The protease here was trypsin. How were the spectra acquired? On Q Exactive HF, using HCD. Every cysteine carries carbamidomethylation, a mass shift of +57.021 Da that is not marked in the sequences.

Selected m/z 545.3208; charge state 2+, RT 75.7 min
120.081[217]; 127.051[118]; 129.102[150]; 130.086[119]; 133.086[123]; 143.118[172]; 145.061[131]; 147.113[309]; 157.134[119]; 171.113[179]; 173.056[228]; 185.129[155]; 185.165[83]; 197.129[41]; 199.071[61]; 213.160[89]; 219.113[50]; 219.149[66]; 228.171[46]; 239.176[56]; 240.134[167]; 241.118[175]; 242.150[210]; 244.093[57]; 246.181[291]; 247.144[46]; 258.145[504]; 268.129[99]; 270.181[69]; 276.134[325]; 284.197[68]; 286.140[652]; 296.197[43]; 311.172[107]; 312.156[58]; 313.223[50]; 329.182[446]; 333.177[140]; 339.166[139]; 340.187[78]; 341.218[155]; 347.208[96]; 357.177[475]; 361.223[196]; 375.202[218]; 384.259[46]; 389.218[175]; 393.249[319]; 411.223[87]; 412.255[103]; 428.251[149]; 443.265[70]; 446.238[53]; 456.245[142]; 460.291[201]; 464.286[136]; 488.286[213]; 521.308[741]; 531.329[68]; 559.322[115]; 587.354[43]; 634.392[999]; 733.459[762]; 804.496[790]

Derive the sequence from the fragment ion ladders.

The precursor at m/z 545.3208, charge 2+, has a neutral mass of 1088.627 Da.

y series (read from the C-terminus; start 19.018, water plus a proton):
y1 147.113: +128.095 = K
y2 246.181: +99.068 = V
y3 393.249: +147.068 = F
y4 464.286: +71.037 = A
y5 521.308: +57.022 = G
y6 634.392: +113.084 = L/I
y7 733.459: +99.067 = V
y8 804.496: +71.037 = A
Last y -> MH+ (whole peptide): 285.14 = a mass that would fit E + R, or V + W

b fragments, read from the N-terminus, starting with one proton (1.007):
b2 173.056: +172.049 = a mass that would fit D + G
b3 286.140: +113.084 = L/I
b4 357.177: +71.037 = A
b5 456.245: +99.068 = V

Result: <172.049>LAVLGAFVK, incomplete where a mass is shown. Each L may be isoleucine.

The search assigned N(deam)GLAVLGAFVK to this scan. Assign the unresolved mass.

N(deam)G accounts for the 172.049 gap (calc. 172.048).
Its calculated mass is 1088.623 Da, and the precursor gives 1088.627.

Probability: 0.99
Fragment matches:
147.113,y1
246.181,y2
393.249,y3
464.286,y4
521.308,y5
634.392,y6
733.459,y7
804.496,y8
173.056,b2
286.140,b3
357.177,b4
456.245,b5
129.102,y1-H2O
130.086,y1-NH3
228.171,y2-H2O
268.129,b3-H2O
339.166,b4-H2O
145.061,a2
258.145,a3
329.182,a4
428.251,a5
143.118,int(GL-CO)
157.134,int(LA-CO)
171.113,int(GL)
185.129,int(LA)
185.165,int(VL-CO)
213.160,int(VL)
219.113,int(AF)
219.149,int(FV-CO)
242.150,int(GLA)
247.144,int(FV)
270.181,int(VLG)
276.134,int(GAF)
284.197,int(LAV)
341.218,int(GLAV)
375.202,int(GAFV)
389.218,int(LGAF)
120.081,F immonium